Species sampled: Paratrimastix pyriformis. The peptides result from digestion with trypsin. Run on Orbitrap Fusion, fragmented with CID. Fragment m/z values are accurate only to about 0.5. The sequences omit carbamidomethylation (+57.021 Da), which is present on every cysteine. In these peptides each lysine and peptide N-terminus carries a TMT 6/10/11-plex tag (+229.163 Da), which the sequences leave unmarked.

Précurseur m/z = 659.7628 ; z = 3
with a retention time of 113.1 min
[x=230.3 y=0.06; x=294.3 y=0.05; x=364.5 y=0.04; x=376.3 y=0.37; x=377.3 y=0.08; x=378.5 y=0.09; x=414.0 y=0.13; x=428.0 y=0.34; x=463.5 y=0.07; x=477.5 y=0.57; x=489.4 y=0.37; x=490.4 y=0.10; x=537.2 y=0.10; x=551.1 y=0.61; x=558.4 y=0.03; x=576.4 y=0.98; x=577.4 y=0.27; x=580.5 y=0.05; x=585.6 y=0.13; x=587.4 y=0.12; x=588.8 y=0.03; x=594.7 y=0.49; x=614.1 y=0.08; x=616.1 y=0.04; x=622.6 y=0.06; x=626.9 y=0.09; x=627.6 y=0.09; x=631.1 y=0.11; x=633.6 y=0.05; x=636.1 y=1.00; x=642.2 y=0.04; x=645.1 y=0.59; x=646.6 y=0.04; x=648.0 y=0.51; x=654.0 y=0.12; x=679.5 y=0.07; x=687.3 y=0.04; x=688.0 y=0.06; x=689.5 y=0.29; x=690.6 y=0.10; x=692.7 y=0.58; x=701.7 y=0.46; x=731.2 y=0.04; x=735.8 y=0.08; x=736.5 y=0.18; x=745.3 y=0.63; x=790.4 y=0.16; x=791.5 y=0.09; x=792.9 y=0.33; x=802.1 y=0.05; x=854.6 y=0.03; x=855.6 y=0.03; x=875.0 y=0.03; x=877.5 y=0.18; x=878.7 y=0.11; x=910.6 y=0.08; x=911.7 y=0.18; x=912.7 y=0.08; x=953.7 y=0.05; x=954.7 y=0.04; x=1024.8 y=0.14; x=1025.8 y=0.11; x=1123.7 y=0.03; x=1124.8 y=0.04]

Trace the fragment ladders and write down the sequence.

The precursor ion (m/z 659.7628, charge 3+) has a neutral mass of 1976.267 Da.

y series, reading in from the C-terminus, initial value water plus a proton (19.018):
y1 376.3: +357.3 = K(+229.16)
y2 489.4: +113.1 = L/I
y3 576.4: +87.0 = S
y4 689.5: +113.1 = L/I
y5 790.4: +100.9 = T
y6 877.5: +87.1 = S
y7 1024.8: +147.3 = F
y8 1123.7: +98.9 = V
From the last y ion up to MH+: 853.6 = unidentified residues

b ladder (N-terminus first), start = proton (1.007):
b1 587.4: +586.4 = K(+229.16) with the terminal +229.16
b 854.6: +267.2 = unidentified residues
b 953.7: +99.1 = V

What the steps support is K[267.2 Da]VFSTLSLK; they leave the rest open. L stands for leucine or isoleucine, which have the same mass.

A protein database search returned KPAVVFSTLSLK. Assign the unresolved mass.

PAV accounts for the 267.2 gap (calc. 267.158).
Peptide mass: 1976.264 Da (calculated).

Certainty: secure
Peak assignments: 376.3 [y1+] | 489.4 [y2+] | 576.4 [y3+] | 689.5 [y4+] | 790.4 [y5+] | 877.5 [y6+] | 1024.8 [y7+] | 1123.7 [y8+] | 587.4 [b1+] | 294.3 [b1++] | 378.5 [b3++] | 854.6 [b4+] | 428.0 [b4++] | 953.7 [b5+] | 477.5 [b5++] | 551.1 [b6++] | 594.7 [b7++] | 645.1 [b8++] | 701.7 [b9++] | 745.3 [b10++] | 558.4 [y3-H2O+] | 636.1 [b8-H2O++] | 692.7 [b9-H2O++] | 654.0 [precursor-H2O+++] | 377.3 [y1+ isotope] | 490.4 [y2+ isotope] | 577.4 [y3+ isotope] | 690.6 [y4+ isotope] | 791.5 [y5+ isotope] | 878.7 [y6+ isotope] | 954.7 [b5+ isotope] | 1025.8 [y7+ isotope]